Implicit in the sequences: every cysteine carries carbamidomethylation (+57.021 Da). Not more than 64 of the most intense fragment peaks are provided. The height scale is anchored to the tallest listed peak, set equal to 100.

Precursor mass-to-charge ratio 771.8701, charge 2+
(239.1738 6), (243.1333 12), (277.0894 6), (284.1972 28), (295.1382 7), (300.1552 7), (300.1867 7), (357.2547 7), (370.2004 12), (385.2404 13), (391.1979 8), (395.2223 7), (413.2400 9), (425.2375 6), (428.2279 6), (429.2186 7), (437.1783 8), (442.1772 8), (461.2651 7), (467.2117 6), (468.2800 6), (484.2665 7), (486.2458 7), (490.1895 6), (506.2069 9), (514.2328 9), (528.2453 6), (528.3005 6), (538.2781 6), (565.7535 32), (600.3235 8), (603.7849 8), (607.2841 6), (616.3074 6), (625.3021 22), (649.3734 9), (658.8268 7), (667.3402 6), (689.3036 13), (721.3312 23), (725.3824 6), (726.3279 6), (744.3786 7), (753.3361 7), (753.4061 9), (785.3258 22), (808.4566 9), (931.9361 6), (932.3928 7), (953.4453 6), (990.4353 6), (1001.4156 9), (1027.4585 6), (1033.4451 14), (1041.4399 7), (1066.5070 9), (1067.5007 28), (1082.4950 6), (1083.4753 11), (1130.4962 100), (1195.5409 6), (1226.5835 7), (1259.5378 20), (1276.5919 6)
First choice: AVLEPTFCPM[Oxidation]YAK
Assignment confidence: almost certain, 99%
Other contenders: none
Modified residues: oxidation on M10; Molecular formula: C70H107N15O20S2; Explained intensity: 45%; Bond coverage: 7 of 12; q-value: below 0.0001; Neutral mass: 1541.726 Da
Identified fragments: b(3) (284.20); a(4) (385.24); b(4)-H2O (395.22); b(4) (413.24); int PTFC (506.21); y(4) (528.25); y(9)++ (565.75); y(5) (625.30); y(6)-CH4SO (721.33); y(6) (785.33); y(7) (932.39); y(8) (1033.45); y(9) (1130.50); y(10)-CH4SO (1195.54); y(10) (1259.54)

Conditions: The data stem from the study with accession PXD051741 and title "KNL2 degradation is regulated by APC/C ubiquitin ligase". The biological material was derived from Arabidopsis thaliana. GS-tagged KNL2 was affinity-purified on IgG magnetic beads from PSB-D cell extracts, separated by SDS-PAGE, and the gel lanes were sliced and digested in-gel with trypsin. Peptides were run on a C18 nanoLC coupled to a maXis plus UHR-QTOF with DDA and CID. Sample details: extract: IgG bead affinity purification, in-gel tryptic digest. The proteins underwent trypsin digestion. Data were collected on maXis.